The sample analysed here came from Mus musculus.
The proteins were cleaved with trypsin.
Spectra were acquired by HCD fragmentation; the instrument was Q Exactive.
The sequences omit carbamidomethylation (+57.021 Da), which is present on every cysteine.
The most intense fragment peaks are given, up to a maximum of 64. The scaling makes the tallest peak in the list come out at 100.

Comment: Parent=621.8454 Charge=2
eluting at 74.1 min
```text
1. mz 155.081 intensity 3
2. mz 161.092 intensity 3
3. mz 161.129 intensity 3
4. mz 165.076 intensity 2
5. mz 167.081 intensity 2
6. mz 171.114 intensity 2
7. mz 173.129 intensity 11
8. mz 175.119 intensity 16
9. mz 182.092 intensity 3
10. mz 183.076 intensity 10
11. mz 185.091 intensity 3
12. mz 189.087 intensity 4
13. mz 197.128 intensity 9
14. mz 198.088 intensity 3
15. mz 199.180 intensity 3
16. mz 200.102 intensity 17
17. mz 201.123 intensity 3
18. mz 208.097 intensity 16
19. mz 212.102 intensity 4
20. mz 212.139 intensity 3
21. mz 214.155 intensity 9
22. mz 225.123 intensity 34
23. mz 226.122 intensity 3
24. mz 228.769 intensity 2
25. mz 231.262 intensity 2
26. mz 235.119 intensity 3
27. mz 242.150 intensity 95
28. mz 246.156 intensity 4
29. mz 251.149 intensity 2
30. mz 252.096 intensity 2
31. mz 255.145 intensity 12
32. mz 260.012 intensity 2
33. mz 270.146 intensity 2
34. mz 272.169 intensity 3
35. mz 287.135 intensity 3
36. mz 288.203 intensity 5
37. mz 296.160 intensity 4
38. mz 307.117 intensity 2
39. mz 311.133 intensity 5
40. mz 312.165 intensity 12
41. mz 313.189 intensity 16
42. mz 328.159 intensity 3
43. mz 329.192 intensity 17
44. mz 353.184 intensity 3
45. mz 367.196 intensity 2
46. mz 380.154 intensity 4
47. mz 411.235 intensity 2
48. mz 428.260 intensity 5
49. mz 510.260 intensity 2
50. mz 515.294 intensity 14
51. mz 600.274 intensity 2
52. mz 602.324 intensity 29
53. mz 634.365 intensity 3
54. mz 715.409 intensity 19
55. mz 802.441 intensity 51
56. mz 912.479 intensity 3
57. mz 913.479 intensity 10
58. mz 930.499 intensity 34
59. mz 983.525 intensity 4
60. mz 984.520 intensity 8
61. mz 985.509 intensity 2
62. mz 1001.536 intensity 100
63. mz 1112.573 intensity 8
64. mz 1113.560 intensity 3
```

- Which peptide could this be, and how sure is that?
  {"LQAQSLSSVGPR": "99%"}

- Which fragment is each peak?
  155.081 → int. GP
173.129 → int. SL-28
175.119 → y1
200.102 → int. QA
201.123 → int. SL
214.155 → a2
225.123 → b2-17
242.150 → b2
255.145 → y2-17
272.169 → y2
287.135 → int. AQS
296.160 → b3-17
312.165 → y3-17
313.189 → b3
328.159 → int. QAQ
329.192 → y3
411.235 → y4-17
428.260 → y4
515.294 → y5
602.324 → y6
715.409 → y7
802.441 → y8
913.479 → y9-17
930.499 → y9
983.525 → y10-18
1001.536 → y10
1112.573 → y11-17

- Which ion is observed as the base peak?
  At m/z 1001.536 the ion is y10, which denotes the last 10 residues (AQSLSSVGPR), charge 1+.

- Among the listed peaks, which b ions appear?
  b2 and b3.

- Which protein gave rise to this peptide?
  U4/U6.U5 tri-snRNP-associated protein 1 (Sart1, Q9Z315), residues 374 to 385.